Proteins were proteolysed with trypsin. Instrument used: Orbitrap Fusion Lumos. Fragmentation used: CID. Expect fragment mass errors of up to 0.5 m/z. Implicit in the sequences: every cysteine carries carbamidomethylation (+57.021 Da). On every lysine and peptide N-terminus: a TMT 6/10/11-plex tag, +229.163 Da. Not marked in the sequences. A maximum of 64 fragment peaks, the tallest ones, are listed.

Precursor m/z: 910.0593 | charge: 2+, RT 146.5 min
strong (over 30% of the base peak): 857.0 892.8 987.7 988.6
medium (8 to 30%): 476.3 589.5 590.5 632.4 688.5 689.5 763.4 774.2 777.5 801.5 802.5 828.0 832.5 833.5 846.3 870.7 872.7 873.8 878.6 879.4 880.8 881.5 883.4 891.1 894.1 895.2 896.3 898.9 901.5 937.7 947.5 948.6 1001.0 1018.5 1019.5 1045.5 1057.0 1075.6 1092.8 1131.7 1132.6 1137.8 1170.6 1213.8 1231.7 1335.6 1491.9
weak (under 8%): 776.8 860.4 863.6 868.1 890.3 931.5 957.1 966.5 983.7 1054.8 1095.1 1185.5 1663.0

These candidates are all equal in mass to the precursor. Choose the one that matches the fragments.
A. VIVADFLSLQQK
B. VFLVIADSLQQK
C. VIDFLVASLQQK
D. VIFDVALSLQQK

B fits best.

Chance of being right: 99%
Matched peaks:
m/z 476.3: b2
m/z 589.5: b3
m/z 590.5: b3 isotope
m/z 632.4: y3
m/z 688.5: b4
m/z 801.5: b5
m/z 832.5: y5
m/z 872.7: b6
m/z 947.5: y6
m/z 948.6: y6 isotope
m/z 987.7: b7
m/z 1018.5: y7
m/z 1131.7: y8